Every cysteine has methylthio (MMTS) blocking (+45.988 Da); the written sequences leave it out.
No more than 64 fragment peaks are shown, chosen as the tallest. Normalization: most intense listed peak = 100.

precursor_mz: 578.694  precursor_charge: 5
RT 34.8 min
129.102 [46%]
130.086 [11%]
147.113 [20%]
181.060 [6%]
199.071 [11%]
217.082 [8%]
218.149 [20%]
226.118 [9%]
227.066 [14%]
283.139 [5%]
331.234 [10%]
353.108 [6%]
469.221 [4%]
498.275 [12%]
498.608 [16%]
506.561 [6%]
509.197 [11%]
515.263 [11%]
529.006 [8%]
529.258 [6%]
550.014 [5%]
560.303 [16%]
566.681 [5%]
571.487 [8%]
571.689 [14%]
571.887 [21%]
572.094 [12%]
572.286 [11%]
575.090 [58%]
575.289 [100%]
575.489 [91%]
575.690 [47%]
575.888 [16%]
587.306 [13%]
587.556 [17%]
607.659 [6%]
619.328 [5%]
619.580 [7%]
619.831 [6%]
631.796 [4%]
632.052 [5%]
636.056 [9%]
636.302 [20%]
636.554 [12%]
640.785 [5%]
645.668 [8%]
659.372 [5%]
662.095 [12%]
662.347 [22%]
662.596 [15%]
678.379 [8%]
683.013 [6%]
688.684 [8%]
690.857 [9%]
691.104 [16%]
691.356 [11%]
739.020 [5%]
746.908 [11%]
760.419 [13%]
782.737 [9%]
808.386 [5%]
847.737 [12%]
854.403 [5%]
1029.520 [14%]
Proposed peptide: EDGNKPGKEDGNGVHVVKPGDTVNDIAK
Estimated probability: 90%
Modified residues: none
Formula: C121H197N37O45
Intensity explained: 61%
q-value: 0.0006
Neutral mass: 2888.434 Da
Order not fixed by the main ion series: E1-K5, P6-K8, D10-V14, V16-K18, P19-D21, N24-D25
Explained peaks: 575.29 parent-17^5 | 575.49 parent-17^5+i | 575.09 parent-18^5 | 575.69 parent-17^5+2i | 129.10 y1-18 | 218.15 y2 | 147.11 y1 | 575.89 parent-17^5+3i | 498.61 y14^3+i | 560.30 y5 | 227.07 b2-18 | 1029.52 y10 | 760.42 y7 | 498.28 y14^3 | 746.91 y14^2 | 130.09 y1-17 | 515.26 y10^2 | 331.23 y3 | 782.74 y23^3 | 688.68 y20^3 | 645.67 y19^3 | 217.08 a2 | 678.38 y13^2 | 659.37 y6 | 808.39 b8-18 | 469.22 b9-18^2

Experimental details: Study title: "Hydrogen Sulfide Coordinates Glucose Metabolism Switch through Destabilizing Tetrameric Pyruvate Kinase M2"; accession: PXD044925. organism=Homo sapiens. Sample conditions: strain: MDA-MB-231; material: cell lysate; treatment: sodium hydrosulfide (NaHS); dose: 100 nM for 30 min; extract: anti-PKM2 immunoprecipitation. The digestion used trypsin. Ions fragmented via HCD.